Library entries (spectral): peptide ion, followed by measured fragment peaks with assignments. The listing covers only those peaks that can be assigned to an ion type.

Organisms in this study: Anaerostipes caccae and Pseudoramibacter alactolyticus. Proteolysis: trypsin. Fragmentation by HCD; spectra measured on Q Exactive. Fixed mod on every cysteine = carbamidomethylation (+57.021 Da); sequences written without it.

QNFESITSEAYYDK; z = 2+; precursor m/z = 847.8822
120.080	73	imm(F)
129.102	97	y1-H2O
130.086	39	y1-NH3
136.075	66	imm(Y)
147.112	60	y1
215.141	14	internal IT
226.082	28	b2-NH3
243.109	19	b2
262.139	43	y2
373.149	33	b3-NH3
390.177	29	b3
425.203	38	y3
501.213	22	b4-H2O
502.203	19	b4-NH3
588.261	43	y4
659.308	29	y5
838.875	36	prec-H2O++
875.374	26	y7
976.424	100	y8
1089.506	33	y9
1176.545	76	y10
1305.589	52	y11
Confidence: almost certain

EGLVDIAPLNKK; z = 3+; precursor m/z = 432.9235
102.055	13	a1
129.102	28	y1-H2O
130.087	7	y1-NH3
141.102	6	internal AP-CO
143.118	14	internal GL-CO
147.113	14	y1
157.134	7	internal IA-CO
169.061	11	b2-H2O
169.098	4	internal AP
171.113	6	internal GL
183.150	10	internal PL-CO
185.129	6	internal IA
187.072	7	b2
187.108	5	internal VD-CO
201.124	71	internal DI-CO
211.145	8	internal PL
215.103	14	internal VD
229.118	38	internal DI
243.147	17	internal NK
275.208	8	y2
282.144	10	b3-H2O
300.156	13	b3
300.197	40	y5++
325.188	13	internal PLN
328.187	14	internal LVD
335.714	15	y6++
372.224	5	y3-NH3
381.213	12	b4-H2O
389.250	18	y3
392.259	6	y7++
449.770	12	y8++
453.282	16	internal PLNK
496.239	17	b5-H2O
499.312	9	y9++
502.336	12	y4
514.248	10	b5
582.361	7	y5-NH3
599.388	100	y5
670.425	54	y6
783.513	8	y7
898.538	9	y8
Confidence: almost certain

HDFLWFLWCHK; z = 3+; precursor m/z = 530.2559
110.071	58	imm(H)
120.080	100	imm(F)
129.102	16	y1-H2O
159.091	94	imm(W)
253.093	39	b2
350.171	24	b5++
400.160	49	b3
513.244	61	b4
630.283	59	y4
699.327	59	b5
Confidence: almost certain

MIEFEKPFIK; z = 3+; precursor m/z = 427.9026
102.055	15	imm(E)
104.053	39	imm(M)
120.081	17	imm(F)
129.102	100	y1-H2O
130.086	24	y1-NH3
147.113	30	y1
215.139	23	internal IE-CO
217.136	53	a2
240.135	5	internal EK-H2O
243.134	10	internal IE
245.128	16	b2
249.124	15	internal EF-CO
258.144	5	internal EK
259.105	3	internal EF-H2O
260.197	7	y2
277.119	7	internal EF
358.209	9	internal PFI
486.303	4	y4-H2O
504.317	25	y4
510.279	9	y8-H2O++
632.404	5	y5
761.452	7	y6
908.510	9	y7
Confidence: almost certain

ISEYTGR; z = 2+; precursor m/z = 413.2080
60.045	1	imm(S)
74.061	2	imm(T)
84.045	2	imm(E-H2O)
86.097	100	imm(L/I)
102.055	5	imm(E)
136.075	3	imm(Y)
158.092	2	y1-NH3
173.128	12	a2
175.119	4	y1
183.113	3	b2-H2O
189.087	2	internal SE-CO
201.123	7	b2
215.114	1	y2-NH3
217.081	2	internal SE
232.140	4	y2
247.107	1	internal YT-H2O
265.118	2	internal YT
312.155	1	b3-H2O
316.160	2	y3-NH3
333.189	5	y3
496.251	12	y4
607.279	1	y5-H2O
625.294	13	y5
694.312	1	y6-H2O
712.325	24	y6
Confidence: almost certain